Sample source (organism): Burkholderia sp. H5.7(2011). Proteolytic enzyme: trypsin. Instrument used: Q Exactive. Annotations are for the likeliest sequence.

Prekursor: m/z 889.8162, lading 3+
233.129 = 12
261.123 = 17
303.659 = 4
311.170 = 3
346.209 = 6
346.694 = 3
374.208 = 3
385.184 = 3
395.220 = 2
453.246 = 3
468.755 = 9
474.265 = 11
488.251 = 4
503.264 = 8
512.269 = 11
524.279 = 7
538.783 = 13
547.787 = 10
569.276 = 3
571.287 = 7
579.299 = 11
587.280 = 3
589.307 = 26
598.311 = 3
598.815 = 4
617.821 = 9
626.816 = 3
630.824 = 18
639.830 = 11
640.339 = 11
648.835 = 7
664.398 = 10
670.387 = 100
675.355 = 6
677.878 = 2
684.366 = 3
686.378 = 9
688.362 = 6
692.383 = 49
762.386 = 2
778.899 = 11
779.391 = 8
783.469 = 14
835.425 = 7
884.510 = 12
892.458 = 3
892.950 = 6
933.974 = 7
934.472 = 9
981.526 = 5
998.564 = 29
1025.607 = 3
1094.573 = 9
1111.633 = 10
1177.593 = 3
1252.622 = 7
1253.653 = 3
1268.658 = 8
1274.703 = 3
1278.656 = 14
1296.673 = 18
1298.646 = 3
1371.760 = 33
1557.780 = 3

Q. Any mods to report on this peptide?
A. None.

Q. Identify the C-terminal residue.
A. K = lysine.

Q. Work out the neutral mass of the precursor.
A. The m/z less the proton mass (1.00728), all multiplied by 3, is 2666.427 Da.

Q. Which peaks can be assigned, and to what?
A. y3 +QAK = 346.209; y5 +GA = 474.265; y7 +PV = 670.387; y8 +I = 783.469; y9 +T = 884.510; y10 +N = 998.564; y11 +I = 1111.633; y12 +Y = 1274.703; y13 +P = 1371.760; y13^2 = 686.378; b5 = 579.299; b6 +L = 692.383; b6^2 = 346.694; b7^2 +P = 395.220; b8^2 +F = 468.755; b9^2 +S = 512.269; b10 +A = 1094.573; b10^2 = 547.787; b11^2 +T = 598.311; b12 +T = 1296.673; b12^2 = 648.835; b14^2 +PY = 778.899; b15^2 +I = 835.425; b16^2 +N = 892.458; y10-NH3 = 981.526; y13-NH3^2 = 677.878; b6-NH3 = 675.355; b9-H2O^2 = 503.264; b10-H2O^2 = 538.783; b11-H2O = 1177.593; b11-H2O^2 = 589.307; b12-H2O = 1278.656; b12-H2O^2 = 639.830; b13-H2O^2 = 688.362; b17-H2O^2 = 933.974; b17-NH3^2 = 934.472; int(PY-CO) = 233.129; int(PY) = 261.123; int(PYI) = 374.208; int(PVGAQ) = 453.246; int(PYIN) = 488.251; int(PVGAQA) = 524.279; b11^2 13C = 598.815

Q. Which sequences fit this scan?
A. VRGEHLPFSATTPYINTIPVGAQAK
Probability: 0.99

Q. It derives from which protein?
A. Pyruvate dehydrogenase E1 component (aceE, A0AB74DAP9, Burkholderia ubonensis), residues 55 to 79.